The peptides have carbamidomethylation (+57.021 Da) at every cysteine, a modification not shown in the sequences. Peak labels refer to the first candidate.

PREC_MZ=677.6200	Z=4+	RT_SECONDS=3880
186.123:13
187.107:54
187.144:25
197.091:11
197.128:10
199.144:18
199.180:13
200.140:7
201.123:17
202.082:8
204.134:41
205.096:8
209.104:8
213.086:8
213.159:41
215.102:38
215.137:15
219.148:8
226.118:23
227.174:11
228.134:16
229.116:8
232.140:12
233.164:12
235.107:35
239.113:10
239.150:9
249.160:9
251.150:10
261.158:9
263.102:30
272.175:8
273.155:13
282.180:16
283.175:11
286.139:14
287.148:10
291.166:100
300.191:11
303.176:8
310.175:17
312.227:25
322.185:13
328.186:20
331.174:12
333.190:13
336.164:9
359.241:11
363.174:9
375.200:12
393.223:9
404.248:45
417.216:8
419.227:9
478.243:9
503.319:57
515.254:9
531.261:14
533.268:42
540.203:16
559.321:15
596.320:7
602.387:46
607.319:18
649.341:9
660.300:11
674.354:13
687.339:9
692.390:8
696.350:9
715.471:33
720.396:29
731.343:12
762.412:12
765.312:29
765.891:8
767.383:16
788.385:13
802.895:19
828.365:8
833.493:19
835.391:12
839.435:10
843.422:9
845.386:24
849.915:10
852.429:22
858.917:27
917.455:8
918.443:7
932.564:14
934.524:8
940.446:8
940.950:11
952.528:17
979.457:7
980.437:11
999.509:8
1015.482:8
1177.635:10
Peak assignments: 204.134 (y2 +GK), 291.166 (y3 +S), 404.248 (y4 +L), 503.319 (y5 +V), 602.387 (y6 +V), 715.471 (y7 +L), 478.243 (b4), 839.435 (b7 +TIF), 952.528 (b8 +L), 1177.635 (b10 +PQ), 393.223 (b10+++), 765.891 (b13++ +HTD), 858.917 (b15++ +AD), 940.446 (b16++ +Y), 186.123 (y2-H2O), 187.107 (y2-NH3), 273.155 (y3-H2O), 226.118 (b2-H2O), 674.354 (b6-H2O), 934.524 (b8-H2O), 649.341 (b11-NH3++), 849.915 (b15-H2O++), 282.180 (VLS-H2O internal), 300.191 (VLS internal), 312.227 (LVV internal), 336.164 (PHT internal), 363.174 (PQH internal), 596.320 (PHTIF internal), 940.950 (b16++ 13C)
Proposed sequence: (+27.99)-SKPHTIFLPQHTDADYILVVLSGK (0.85) or something else (0.15)
Modifications: formylation on the N-terminus | Calculated mass: 2706.4381 Da | Precursor neutral mass: 2706.451 Da | Residues whose order the peaks leave open: S1-H4, T5-F7, P9-Q10, H11-D13, A14-D15, G23-K24

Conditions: Digestion enzyme: trypsin. Peptide fragmentation: HCD.